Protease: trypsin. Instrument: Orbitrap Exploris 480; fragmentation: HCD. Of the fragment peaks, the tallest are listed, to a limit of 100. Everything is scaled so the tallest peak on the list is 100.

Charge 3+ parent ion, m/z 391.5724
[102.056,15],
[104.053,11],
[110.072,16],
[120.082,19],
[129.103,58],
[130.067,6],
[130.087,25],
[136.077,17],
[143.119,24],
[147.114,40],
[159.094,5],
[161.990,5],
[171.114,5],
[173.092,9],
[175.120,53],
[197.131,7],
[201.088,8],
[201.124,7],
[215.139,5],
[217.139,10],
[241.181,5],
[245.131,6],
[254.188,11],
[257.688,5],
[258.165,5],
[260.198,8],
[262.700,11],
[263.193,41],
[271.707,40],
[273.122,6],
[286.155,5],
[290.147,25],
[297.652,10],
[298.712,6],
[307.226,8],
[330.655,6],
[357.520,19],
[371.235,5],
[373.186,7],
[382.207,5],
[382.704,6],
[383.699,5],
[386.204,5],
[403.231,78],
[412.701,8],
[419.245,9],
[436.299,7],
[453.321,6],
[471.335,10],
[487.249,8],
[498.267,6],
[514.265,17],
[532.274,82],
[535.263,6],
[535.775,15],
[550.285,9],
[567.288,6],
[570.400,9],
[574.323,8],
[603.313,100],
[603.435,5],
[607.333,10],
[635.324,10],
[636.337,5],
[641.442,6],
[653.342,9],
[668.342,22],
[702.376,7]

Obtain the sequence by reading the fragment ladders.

The precursor at m/z 391.5724 with charge 3+ has a neutral mass of 1171.695 Da.

y ions: C-terminus first, starting mass water plus a proton (19.018):
y1 175.120: +156.102 = R
y2 290.147: +115.027 = D
y3 403.231: +113.084 = L/I
y4 532.274: +129.043 = E
y5 603.313: +71.039 = A
y6 702.376: +99.063 = V
Last y ion to whole peptide (MH+): 470.33 = a gap of unknown composition

From a start of one proton (1.007), the b ions read from the N-terminal end:
b ion 471.335: +470.328 = a gap of unknown composition
b ion 570.400: +99.065 = V
b ion 641.442: +71.042 = A

Together the steps give {470.328}VAELDR, with each open stretch written as its mass. L is written for L/I.

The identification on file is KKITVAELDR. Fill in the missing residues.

470.328 Da is KKIT, whose residues add up to 470.322.
Whole peptide: calculated 1171.692 Da, measured 1171.695.

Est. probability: 99%
Fragment assignments:
ion	m/z
y1 +R	175.120
y2 +D	290.147
y3 +L	403.231
y4 +E	532.274
y5 +A	603.313
y6 +V	702.376
b2²⁺ +KK	129.103
b4 +IT	471.335
b5 +V	570.400
b6 +A	641.442
y2-NH3	273.122
y3-NH3	386.204
y4-H2O	514.265
b4-H2O	453.321
internal VA-CO	143.119
internal VA	171.114
internal AE-CO	173.092
internal IT-H2O	197.131
internal AE	201.088
internal TV	201.124
internal IT	215.139
imm E	102.056